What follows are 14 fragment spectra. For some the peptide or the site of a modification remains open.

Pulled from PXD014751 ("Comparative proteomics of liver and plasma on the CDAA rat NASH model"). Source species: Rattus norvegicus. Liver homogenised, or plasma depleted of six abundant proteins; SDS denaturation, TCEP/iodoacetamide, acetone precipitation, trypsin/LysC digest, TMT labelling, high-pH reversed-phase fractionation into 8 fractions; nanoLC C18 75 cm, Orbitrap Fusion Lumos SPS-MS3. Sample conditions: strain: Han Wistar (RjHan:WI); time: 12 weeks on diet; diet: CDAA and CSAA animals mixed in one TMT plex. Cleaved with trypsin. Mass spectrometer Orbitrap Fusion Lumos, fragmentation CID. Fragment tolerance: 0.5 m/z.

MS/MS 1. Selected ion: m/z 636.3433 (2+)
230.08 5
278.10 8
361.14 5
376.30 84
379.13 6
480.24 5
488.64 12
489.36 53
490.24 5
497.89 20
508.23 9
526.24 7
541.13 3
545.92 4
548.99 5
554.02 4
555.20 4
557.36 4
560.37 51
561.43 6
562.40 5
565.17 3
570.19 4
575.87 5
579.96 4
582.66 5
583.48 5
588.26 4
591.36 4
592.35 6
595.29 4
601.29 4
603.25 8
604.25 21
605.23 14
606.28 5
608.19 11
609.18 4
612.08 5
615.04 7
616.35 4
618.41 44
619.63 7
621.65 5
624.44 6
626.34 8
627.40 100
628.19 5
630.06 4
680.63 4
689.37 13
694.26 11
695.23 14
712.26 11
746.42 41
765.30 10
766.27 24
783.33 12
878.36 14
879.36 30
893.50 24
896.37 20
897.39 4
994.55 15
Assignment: YNTFGEALK[TMT6plex]
Confidence in the match: almost certain
Mods: a TMT 6/10/11-plex tag on K9 | Molecular formula: C56[13C]4H91N12[15N]O17 | Calculated monoisotopic mass: 1270.6760 Da | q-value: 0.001 | Organism: Rattus norvegicus
Assigned peaks: 278.10 (b2), 361.14 (b3-18), 376.30 (y1), 379.13 (b3), 489.36 (y2), 490.24 (y2 M+1), 497.89 (y7^2+), 508.23 (b4-18), 526.24 (b4), 560.37 (y3), 561.43 (y3 M+1), 565.17 (b5-18), 627.40 (p-18^2+), 689.37 (y4), 694.26 (b6-18), 695.23 (b6-17), 712.26 (b6), 746.42 (y5), 765.30 (b7-18), 766.27 (b7-17), 783.33 (b7), 878.36 (b8-18), 879.36 (b8-17), 893.50 (y6), 896.37 (b8), 897.39 (b8 M+1), 994.55 (y7)

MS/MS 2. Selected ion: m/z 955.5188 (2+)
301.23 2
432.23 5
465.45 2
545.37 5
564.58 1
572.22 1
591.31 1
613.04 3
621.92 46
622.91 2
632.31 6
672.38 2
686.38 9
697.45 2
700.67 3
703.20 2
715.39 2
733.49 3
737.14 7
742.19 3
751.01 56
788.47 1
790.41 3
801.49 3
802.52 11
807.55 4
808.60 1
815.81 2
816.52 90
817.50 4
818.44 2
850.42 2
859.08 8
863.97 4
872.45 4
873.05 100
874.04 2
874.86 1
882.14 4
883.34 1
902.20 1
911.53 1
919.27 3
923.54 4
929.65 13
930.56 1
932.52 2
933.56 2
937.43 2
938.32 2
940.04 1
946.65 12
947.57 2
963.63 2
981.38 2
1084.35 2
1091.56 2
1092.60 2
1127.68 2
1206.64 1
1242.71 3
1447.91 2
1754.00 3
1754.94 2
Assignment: [TMT6plex]-LK[TMT6plex]TQPTDEEMLF
Confidence in the match: almost certain
Mods: a TMT 6/10/11-plex tag on the N-terminus and a TMT 6/10/11-plex tag on K2 | Molecular formula: C80[13C]8H142N16[15N]2O26S | Calculated monoisotopic mass: 1909.0272 Da | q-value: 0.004 | Organism: Rattus norvegicus
Assigned peaks: 621.92 (b7^2+), 686.38 (b8^2+), 700.67 (b2), 751.01 (b9^2+), 801.49 (b3), 816.52 (b10^2+), 873.05 (b11^2+), 929.65 (b4), 930.56 (b4 M+1), 946.65 (p-18^2+), 981.38 (y8), 1092.60 (y9-17), 1242.71 (b7)

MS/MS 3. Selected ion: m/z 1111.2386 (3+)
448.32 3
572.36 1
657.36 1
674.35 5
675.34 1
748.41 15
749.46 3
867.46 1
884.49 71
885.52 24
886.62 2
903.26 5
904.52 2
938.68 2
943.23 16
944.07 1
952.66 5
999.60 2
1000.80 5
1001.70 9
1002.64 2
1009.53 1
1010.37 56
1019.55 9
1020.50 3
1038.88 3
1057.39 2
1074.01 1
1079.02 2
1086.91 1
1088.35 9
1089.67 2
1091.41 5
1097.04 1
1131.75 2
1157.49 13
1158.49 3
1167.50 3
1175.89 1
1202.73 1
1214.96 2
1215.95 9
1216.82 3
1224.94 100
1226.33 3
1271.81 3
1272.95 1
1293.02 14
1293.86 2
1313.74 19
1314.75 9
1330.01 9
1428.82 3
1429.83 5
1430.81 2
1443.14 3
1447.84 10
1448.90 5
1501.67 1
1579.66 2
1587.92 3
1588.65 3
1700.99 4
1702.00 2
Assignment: [TMT6plex]-TSNTN[Deamidated]GVDTVLDK[TMT6plex]VDGVSADPIPESWR
Confidence in the match: highly likely
Other possibilities: [TMT6plex]-TSN[Deamidated]TNGVDTVLDK[TMT6plex]VDGVSADPIPESWR - less likely
Mods: a TMT 6/10/11-plex tag on the N-terminus, deamidation on N5 and a TMT 6/10/11-plex tag on K13 | Molecular formula: C138[13C]8H233N35[15N]2O51 | Calculated monoisotopic mass: 3330.6985 Da | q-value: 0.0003 | Organism: Rattus norvegicus
Assigned peaks under the best match: 448.32 (y3), 674.35 (y5), 675.34 (y5 M+1), 748.41 (b5), 749.46 (b5 M+1), 884.49 (y7), 885.52 (y7 M+1), 903.26 (b13^2+), 904.52 (b7), 943.23 (y15^2+), 952.66 (b14^2+), 1000.80 (y16^2+), 1010.37 (b15^2+), 1019.55 (b8), 1020.50 (b8 M+1), 1038.88 (b16^2+), 1088.35 (b17^2+), 1157.49 (y10 or y19^2+), 1214.96 (y20^2+), 1215.95 (b20-18^2+), 1224.94 (b20^2+), 1293.02 (y22^2+), 1313.74 (y12), 1330.01 (b22^2+), 1428.82 (y13), 1429.83 (b12-18), 1447.84 (b12)

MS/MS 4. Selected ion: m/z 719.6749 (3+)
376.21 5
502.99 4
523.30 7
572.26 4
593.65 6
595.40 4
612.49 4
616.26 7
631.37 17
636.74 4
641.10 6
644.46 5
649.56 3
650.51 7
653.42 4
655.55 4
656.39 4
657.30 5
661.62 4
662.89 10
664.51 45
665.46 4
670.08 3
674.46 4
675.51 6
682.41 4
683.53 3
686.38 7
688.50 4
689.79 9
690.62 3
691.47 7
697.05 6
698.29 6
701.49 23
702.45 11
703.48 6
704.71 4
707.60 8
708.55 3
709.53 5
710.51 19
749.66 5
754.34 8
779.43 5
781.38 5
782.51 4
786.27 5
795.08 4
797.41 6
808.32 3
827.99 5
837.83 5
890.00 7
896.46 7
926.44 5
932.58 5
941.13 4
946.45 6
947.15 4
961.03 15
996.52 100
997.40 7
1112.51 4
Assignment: [TMT6plex]-AGLTMNDIDAFEFHEAF
Confidence in the match: almost certain
Mods: a TMT 6/10/11-plex tag on the N-terminus | Molecular formula: C95[13C]4H142N21[15N]O30S | Calculated monoisotopic mass: 2156.0087 Da | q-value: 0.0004 | Organism: Rattus norvegicus
Assigned peaks: 689.79 (b11^2+), 779.43 (y6), 926.44 (y7), 932.58 (b7), 961.03 (b15^2+), 996.52 (b16^2+), 1112.51 (y9)

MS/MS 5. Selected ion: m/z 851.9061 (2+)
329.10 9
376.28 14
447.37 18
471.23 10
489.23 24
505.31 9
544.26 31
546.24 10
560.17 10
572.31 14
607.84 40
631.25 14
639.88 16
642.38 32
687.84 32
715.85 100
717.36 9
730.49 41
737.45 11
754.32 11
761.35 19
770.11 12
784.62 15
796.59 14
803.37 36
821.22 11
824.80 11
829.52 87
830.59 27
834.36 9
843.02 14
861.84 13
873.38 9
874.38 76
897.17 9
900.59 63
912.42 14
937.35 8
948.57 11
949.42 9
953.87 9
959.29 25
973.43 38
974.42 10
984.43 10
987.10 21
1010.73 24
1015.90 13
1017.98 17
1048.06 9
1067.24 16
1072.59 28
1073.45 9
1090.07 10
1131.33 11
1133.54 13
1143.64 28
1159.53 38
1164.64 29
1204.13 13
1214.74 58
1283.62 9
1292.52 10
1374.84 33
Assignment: [TMT6plex]-SNIWVAGDAAC[Carbamidomethyl]FY
Confidence in the match: almost certain
Mods: a TMT 6/10/11-plex tag on the N-terminus and carbamidomethylation on C11 | Molecular formula: C75[13C]4H112N17[15N]O22S | Calculated monoisotopic mass: 1701.8024 Da | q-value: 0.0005 | Organism: Rattus norvegicus
Assigned peaks: 329.10 (y2), 471.23 (y3-18), 489.23 (y3), 544.26 (b3), 560.17 (y4), 631.25 (y5), 730.49 (b4), 803.37 (y7), 829.52 (b5), 830.59 (b5 M+1), 843.02 (p-18^2+), 874.38 (y8), 900.59 (b6), 973.43 (y9), 974.42 (y9 M+1), 1072.59 (b8), 1073.45 (b8 M+1), 1143.64 (b9), 1159.53 (y10), 1214.74 (b10), 1374.84 (b11)

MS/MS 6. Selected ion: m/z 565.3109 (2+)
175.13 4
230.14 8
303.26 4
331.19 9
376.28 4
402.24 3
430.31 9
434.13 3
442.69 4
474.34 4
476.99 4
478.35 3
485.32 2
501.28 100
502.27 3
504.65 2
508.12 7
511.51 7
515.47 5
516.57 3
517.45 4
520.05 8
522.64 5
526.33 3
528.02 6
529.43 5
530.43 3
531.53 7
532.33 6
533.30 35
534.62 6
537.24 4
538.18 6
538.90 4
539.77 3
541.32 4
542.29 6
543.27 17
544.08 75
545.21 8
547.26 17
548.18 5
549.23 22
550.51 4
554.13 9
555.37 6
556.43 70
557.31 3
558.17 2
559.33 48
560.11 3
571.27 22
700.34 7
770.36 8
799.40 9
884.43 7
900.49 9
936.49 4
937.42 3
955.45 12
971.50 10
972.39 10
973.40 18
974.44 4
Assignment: [TMT6plex]-TVEPNNAR
Confidence in the match: almost certain
Mods: a TMT 6/10/11-plex tag on the N-terminus | Molecular formula: C44[13C]4H81N14[15N]O16 | Calculated monoisotopic mass: 1128.6090 Da | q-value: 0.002 | Organism: Rattus norvegicus
Assigned peaks: 175.13 (y1), 303.26 (a1), 331.19 (b1), 402.24 (a2), 430.31 (b2), 474.34 (y4), 541.32 (b3-18), 556.43 (p-18^2+), 559.33 (b3), 571.27 (y5), 700.34 (y6), 770.36 (b5), 799.40 (y7), 884.43 (b6), 955.45 (b7)

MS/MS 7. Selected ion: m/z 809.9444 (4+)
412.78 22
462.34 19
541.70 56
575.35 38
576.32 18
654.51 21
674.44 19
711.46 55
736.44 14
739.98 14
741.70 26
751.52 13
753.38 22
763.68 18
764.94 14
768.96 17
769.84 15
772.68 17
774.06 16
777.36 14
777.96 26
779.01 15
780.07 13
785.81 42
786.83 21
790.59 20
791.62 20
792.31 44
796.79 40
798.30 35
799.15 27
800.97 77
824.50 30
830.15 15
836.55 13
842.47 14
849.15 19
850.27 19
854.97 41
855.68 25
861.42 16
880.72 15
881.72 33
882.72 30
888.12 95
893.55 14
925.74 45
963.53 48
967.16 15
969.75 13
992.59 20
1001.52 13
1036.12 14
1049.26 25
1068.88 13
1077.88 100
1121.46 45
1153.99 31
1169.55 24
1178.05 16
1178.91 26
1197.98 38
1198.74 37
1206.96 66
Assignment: [TMT6plex]-VLVIGLGNSGC[Carbamidomethyl]DIAAELSHVAQQVIISSR picked at isotope +1
Confidence in the match: about even
Other possibilities: [TMT6plex]-VLVIGLGN[Deamidated]SGC[Carbamidomethyl]DIAAELSHVAQQVIISSR - about even
Organism: Rattus norvegicus
Assigned peaks under the best match: 462.34 (y4), 575.35 (y5), 576.32 (y5 M+1), 654.51 (b4), 674.44 (y6), 711.46 (b5), 785.81 (y22^3+), 824.50 (b6), 854.97 (y16^2+), 881.72 (b7), 1001.52 (y9), 1049.26 (y19^2+), 1068.88 (b19^2+ or y20-18^2+), 1077.88 (y20^2+), 1121.46 (y21^2+), 1153.99 (b21^2+), 1178.05 (y22^2+), 1206.96 (y23^2+)

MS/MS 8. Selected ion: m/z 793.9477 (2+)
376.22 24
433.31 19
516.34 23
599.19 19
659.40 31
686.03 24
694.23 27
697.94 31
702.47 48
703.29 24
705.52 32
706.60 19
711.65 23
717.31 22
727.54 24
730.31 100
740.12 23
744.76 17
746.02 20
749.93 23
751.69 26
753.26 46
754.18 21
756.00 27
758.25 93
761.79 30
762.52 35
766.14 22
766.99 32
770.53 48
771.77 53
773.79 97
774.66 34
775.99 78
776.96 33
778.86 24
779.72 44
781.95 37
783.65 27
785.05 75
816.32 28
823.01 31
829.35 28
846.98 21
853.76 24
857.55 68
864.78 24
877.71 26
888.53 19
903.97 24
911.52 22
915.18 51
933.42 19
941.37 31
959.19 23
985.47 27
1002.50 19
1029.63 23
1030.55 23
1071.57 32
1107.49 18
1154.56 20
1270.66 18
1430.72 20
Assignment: [TMT6plex]-SAGIGDVLEEVIR
Confidence in the match: less likely
Assigned peaks: 516.34 (y4), 730.31 (b6), 758.25 (y6), 785.05 (p-18^2+), 829.35 (b7), 857.55 (y7), 1029.63 (y9), 1071.57 (b9), 1270.66 (y12)

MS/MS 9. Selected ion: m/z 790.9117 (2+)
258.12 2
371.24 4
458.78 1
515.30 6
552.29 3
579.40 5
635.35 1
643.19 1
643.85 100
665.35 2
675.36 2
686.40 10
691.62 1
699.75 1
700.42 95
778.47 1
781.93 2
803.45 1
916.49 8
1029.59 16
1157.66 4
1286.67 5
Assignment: [TMT6plex]-NMAEQIIQEIY
Confidence in the match: highly likely
Mods: a TMT 6/10/11-plex tag on the N-terminus | Molecular formula: C67[13C]4H114N15[15N]O22S | Calculated monoisotopic mass: 1579.8119 Da | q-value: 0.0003 | Organism: Rattus norvegicus
Assigned peaks: 552.29 (y4), 665.35 (y5), 675.36 (b4), 778.47 (y6), 803.45 (b5), 916.49 (b6), 1029.59 (b7), 1157.66 (b8), 1286.67 (b9)

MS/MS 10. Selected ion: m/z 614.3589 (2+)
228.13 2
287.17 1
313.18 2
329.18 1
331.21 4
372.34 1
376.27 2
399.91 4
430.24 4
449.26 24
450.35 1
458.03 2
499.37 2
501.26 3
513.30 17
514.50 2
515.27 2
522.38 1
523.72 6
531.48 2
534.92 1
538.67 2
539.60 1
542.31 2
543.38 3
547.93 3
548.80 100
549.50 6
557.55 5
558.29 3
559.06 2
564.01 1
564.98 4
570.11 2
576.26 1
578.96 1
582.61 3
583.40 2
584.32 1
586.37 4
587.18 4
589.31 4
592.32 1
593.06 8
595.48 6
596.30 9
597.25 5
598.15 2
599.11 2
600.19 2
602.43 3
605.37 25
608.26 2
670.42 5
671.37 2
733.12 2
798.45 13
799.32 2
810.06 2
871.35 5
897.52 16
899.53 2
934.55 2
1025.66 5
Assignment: [TMT6plex]-TPEIQVQAL
Confidence in the match: almost certain
Mods: a TMT 6/10/11-plex tag on the N-terminus | Molecular formula: C52[13C]4H95N12[15N]O17 | Calculated monoisotopic mass: 1226.7073 Da | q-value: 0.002 | Organism: Rattus norvegicus
Assigned peaks: 430.24 (y4), 558.29 (y5), 605.37 (p-18^2+), 670.42 (b4), 798.45 (b5), 799.32 (b5 M+1), 897.52 (y8 or b6), 1025.66 (b7)

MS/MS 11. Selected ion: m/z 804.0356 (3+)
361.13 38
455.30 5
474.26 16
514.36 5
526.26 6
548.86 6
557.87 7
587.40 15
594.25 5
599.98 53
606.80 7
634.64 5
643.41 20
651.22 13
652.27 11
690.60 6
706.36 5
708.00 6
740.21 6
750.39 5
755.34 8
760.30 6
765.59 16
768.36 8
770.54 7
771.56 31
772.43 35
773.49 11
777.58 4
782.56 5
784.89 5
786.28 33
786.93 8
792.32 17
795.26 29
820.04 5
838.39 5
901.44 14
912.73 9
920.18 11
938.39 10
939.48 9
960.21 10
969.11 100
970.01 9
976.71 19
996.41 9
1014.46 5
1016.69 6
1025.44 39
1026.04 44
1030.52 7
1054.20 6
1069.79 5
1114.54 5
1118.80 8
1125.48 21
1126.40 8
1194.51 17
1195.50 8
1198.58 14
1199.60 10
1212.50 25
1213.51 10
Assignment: [TMT6plex]-VAQS[Phospho]DGEESPAEEGQLLGER
Confidence in the match: more likely than not
Assigned peaks: 361.13 (y3), 474.26 (y4), 587.40 (y5), 599.98 (y11^2+), 643.41 (y12^2+), 706.36 (b12-98^2+), 708.00 (y13^2+), 771.56 (p-98^3+), 772.43 (y7), 773.49 (y7 M+1), 820.04 (b13^2+), 901.44 (y8), 912.73 (b15^2+), 920.18 (b16-98^2+), 969.11 (b16^2+), 976.71 (b17-98^2+), 996.41 (b7), 1025.44 (b17^2+), 1030.52 (y9), 1054.20 (b18^2+), 1114.54 (b9-98), 1125.48 (b8), 1126.40 (b8 M+1), 1194.51 (b9-18), 1198.58 (y11), 1199.60 (y11 M+1), 1212.50 (b9), 1213.51 (b9 M+1)

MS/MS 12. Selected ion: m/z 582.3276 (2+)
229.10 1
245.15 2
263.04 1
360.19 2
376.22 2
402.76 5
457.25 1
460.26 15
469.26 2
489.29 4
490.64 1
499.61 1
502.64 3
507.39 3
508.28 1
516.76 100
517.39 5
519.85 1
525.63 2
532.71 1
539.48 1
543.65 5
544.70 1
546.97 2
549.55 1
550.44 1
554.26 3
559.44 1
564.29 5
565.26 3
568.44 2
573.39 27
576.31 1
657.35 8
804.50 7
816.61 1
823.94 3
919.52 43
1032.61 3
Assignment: [TMT6plex]-INEAFDLL
Confidence in the match: almost certain
Mods: a TMT 6/10/11-plex tag on the N-terminus | Molecular formula: C51[13C]4H87N10[15N]O16 | Calculated monoisotopic mass: 1162.6437 Da | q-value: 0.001
Assigned peaks: 245.15 (y2), 489.29 (y4-18), 507.39 (y4), 508.28 (y4 M+1), 568.44 (b3-18), 573.39 (p-18^2+), 657.35 (b4), 919.52 (b6), 1032.61 (b7)

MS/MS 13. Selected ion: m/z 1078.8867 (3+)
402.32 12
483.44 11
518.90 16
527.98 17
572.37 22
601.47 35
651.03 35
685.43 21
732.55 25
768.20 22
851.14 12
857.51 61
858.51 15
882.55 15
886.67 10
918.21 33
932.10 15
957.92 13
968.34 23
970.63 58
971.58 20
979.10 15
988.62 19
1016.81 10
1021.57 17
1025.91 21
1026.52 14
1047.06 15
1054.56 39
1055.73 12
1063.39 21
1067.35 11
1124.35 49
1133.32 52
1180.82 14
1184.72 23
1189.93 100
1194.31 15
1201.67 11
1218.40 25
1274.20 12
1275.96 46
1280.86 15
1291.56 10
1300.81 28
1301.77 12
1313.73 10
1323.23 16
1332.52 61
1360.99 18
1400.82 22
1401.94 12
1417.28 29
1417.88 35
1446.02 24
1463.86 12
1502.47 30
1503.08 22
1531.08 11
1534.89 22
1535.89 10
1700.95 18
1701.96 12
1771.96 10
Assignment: [TMT6plex]-GHTEIDTAFVYAN[Deamidated]GQSETILGDLGLGLGR
Confidence in the match: highly likely
Other possibilities: [TMT6plex]-GHTEIDTAFVYANGQ[Deamidated]SETILGDLGLGLGR - less likely
Mods: a TMT 6/10/11-plex tag on the N-terminus and deamidation on N13 | Molecular formula: C139[13C]4H225N36[15N]O48 | Calculated monoisotopic mass: 3233.6407 Da | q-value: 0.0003 | Organism: Rattus norvegicus
Assigned peaks under the best match: 402.32 (y4), 527.98 (b8^2+), 572.37 (y6), 601.47 (b9^2+), 651.03 (b10^2+), 685.43 (y7), 732.55 (b11^2+), 768.20 (b12^2+), 851.14 (y17^2+), 857.51 (y9), 858.51 (y9 M+1), 882.55 (b6), 886.67 (y18^2+), 918.21 (b15^2+), 968.34 (y19^2+), 970.63 (y10), 971.58 (y10 M+1), 1025.91 (b17^2+), 1054.56 (b8), 1055.73 (b8 M+1), 1124.35 (b19-18^2+), 1133.32 (b19^2+), 1180.82 (b20-18^2+), 1184.72 (y12), 1189.93 (b20^2+), 1201.67 (b9), 1218.40 (b21^2+), 1275.96 (b22^2+), 1291.56 (y25^2+), 1300.81 (b10), 1301.77 (b10 M+1), 1313.73 (y13), 1323.23 (b23-18^2+), 1332.52 (b23^2+), 1360.99 (b24^2+), 1400.82 (y14), 1401.94 (y14 M+1), 1417.28 (b25^2+), 1446.02 (b26^2+), 1463.86 (b11), 1502.47 (b27^2+), 1531.08 (b28^2+), 1534.89 (b12), 1535.89 (b12 M+1), 1700.95 (y17), 1701.96 (y17 M+1), 1771.96 (y18)

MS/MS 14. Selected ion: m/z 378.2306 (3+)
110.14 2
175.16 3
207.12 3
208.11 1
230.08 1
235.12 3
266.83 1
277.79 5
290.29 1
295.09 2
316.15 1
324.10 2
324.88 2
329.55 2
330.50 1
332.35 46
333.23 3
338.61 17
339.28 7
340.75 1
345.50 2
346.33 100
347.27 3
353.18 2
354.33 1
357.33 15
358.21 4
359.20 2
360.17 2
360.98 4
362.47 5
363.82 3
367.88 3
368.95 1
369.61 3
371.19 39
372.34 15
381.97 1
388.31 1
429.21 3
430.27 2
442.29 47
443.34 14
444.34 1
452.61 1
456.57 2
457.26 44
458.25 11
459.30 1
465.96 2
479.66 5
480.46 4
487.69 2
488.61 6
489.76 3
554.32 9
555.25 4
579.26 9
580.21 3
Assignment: [TMT6plex]-AGVPHAPVR
Confidence in the match: almost certain
Mods: a TMT 6/10/11-plex tag on the N-terminus | Molecular formula: C48[13C]4H86N15[15N]O12 | Calculated monoisotopic mass: 1131.6716 Da | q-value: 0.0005 | Organism: Rattus norvegicus
Assigned peaks: 110.14 (immonium H), 175.16 (y1), 338.61 (y6^2+), 346.33 (b5^2+), 371.19 (y3), 429.21 (a3), 442.29 (y4), 443.34 (y4 M+1), 457.26 (b3), 458.25 (b3 M+1), 554.32 (b4), 555.25 (b4 M+1), 579.26 (y5), 580.21 (y5 M+1)